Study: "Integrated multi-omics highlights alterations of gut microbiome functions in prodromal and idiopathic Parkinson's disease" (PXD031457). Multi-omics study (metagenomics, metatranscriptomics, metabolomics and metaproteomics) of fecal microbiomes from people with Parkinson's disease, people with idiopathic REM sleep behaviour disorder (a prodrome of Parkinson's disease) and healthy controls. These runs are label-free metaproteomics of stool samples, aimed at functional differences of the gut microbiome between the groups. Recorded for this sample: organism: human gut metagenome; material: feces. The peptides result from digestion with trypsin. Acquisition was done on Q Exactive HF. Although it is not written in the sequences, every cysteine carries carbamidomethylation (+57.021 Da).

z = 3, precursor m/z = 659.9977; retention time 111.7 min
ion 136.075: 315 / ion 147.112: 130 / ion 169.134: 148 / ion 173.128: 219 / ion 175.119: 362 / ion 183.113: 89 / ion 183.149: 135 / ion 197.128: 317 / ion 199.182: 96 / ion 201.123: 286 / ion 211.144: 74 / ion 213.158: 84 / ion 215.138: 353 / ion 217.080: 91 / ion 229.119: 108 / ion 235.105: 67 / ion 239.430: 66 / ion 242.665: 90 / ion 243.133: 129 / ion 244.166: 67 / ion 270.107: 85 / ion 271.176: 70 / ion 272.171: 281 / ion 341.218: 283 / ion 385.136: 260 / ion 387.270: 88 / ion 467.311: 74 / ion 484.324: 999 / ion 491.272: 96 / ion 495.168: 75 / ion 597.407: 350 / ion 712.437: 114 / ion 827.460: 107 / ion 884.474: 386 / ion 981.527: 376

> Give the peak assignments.
136.075: imm(Y)
169.134: int PV-CO
173.128: int LS-CO
175.119: y1+
183.113: int LS-H2O
183.149: int IP-CO
197.128: int PV
201.123: int LS
211.144: int IP
213.158: int VI
215.138: a2+
217.080: int SE
229.119: int DI
242.665: y4++
243.133: b2+
270.107: int PGD
271.176: y2-NH3+
385.136: int PGDD
387.270: y3+
484.324: y4+
491.272: y9++
495.168: int SEYD
597.407: y5+
712.437: y6+
827.460: y7+
884.474: y8+
981.527: y9+

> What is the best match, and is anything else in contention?
ELLSEYDFPGDDIPVIR, confident, 99%

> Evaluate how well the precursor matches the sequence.
Against the calculated m/z of 659.9983, the error is -0.9 ppm.

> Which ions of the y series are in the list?
y1, y3, y4, y5, y6, y7, y8 and y9.